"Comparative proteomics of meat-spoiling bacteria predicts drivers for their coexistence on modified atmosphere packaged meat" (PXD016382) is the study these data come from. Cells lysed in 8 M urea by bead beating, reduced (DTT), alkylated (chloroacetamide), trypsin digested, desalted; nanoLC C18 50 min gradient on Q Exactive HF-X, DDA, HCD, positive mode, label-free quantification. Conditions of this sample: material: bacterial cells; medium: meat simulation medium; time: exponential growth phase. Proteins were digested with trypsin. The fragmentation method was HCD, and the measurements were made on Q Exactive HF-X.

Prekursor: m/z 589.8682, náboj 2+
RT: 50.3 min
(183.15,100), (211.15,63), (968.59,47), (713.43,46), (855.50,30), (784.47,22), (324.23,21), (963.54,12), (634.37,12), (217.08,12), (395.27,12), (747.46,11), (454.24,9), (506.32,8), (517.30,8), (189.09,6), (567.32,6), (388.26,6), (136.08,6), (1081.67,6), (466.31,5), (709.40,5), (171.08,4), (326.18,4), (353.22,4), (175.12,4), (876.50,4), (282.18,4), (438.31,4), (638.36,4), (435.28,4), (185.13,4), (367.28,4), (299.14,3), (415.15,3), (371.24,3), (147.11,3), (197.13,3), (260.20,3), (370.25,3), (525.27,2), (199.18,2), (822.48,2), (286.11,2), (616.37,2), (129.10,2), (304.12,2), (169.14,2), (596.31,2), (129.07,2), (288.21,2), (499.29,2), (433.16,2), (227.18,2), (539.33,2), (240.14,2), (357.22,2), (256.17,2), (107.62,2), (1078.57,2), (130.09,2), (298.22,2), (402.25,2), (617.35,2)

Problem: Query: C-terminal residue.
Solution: It is lysine (K).

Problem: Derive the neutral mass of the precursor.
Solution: 1177.722 Da, which is the difference m/z − 1.00728 multiplied by 2.

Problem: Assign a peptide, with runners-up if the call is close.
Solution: PILAAPVEQLK
Chance of being right: 99%

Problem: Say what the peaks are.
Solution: 147.11: y1+ +K | 260.20: y2+ +L | 388.26: y3+ +Q | 517.30: y4+ +E | 616.37: y5+ +V | 713.43: y6+ +P | 357.22: y6++ | 784.47: y7+ +A | 855.50: y8+ +A | 968.59: y9+ +L | 1081.67: y10+ +I | 211.15: b2+ +PI | 324.23: b3+ +L | 395.27: b4+ +A | 466.31: b5+ +A | 129.10: y1-H2O+ | 130.09: y1-NH3+ | 370.25: y3-H2O+ | 371.24: y3-NH3+ | 499.29: y4-H2O+ | 183.15: a2+ | 367.28: a4+ | 438.31: a5+ | 169.14: int. PV-CO | 185.13: int. LA | 197.13: int. PV | 199.18: int. IL-CO | 227.18: int. IL | 240.14: int. AAP | 256.17: int. LAA | 298.22: int. ILA | 326.18: int. PVE | 353.22: int. LAAP | 454.24: int. PVEQ | 567.32: int. PVEQL

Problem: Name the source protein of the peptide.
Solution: ABC transporter substrate-binding protein (KII88_04895, A0AB35FZ04, Leuconostoc gelidum), residues 372 to 382; number of other genes with the same peptide: 2.